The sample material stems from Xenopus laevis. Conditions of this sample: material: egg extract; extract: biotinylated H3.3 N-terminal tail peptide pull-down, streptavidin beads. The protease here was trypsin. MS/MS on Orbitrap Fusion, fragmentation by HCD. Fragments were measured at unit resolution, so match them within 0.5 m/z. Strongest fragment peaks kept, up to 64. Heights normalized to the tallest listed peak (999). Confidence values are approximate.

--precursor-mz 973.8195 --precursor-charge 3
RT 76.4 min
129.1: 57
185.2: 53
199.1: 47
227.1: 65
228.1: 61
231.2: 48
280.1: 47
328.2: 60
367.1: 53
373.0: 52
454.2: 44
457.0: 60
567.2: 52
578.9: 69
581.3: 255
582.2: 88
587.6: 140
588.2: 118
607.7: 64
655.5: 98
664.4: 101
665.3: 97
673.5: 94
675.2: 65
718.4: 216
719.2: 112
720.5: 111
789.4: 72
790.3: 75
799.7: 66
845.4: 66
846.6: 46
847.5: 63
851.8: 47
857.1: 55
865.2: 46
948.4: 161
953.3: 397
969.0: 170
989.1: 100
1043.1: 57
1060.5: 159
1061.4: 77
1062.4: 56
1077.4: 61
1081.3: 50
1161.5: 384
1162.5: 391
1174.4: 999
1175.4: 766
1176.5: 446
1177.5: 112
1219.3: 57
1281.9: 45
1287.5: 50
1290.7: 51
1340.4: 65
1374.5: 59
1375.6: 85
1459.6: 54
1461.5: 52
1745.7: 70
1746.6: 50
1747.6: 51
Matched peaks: {"a(1)": 129.1, "b(11)^2": 581.3, "y(10)^2": 587.6, "b(5)": 588.2, "b(13)-H2O^2": 664.4, "b(13)^2": 673.5, "b(6)": 675.2, "y(6)": 718.4, "y(6) iso1": 719.2, "b(8)": 845.4, "b(8) iso1": 846.6, "y(7)": 847.5, "y(8)": 948.4, "b(10)": 1060.5, "b(10) iso1": 1061.4, "y(9)": 1077.4, "b(11)": 1161.5, "y(10)": 1174.4, "y(10) iso1": 1175.4, "y(11)": 1287.5, "y(12)": 1374.5, "y(13)": 1461.5, "b(17)": 1745.7, "b(17) iso1": 1746.6}
Interpretation: RN[Deamidated]SQTSLGSQTPSLSSLPETEPLTTMR (prob. 0.55); alternatively RNSQ[Deamidated]TSLGSQTPSLSSLPETEPLTTMR (prob. 0.40)
Protein match: acetyl-CoA carboxylase (LOC108715603, A0A1L8HZX3)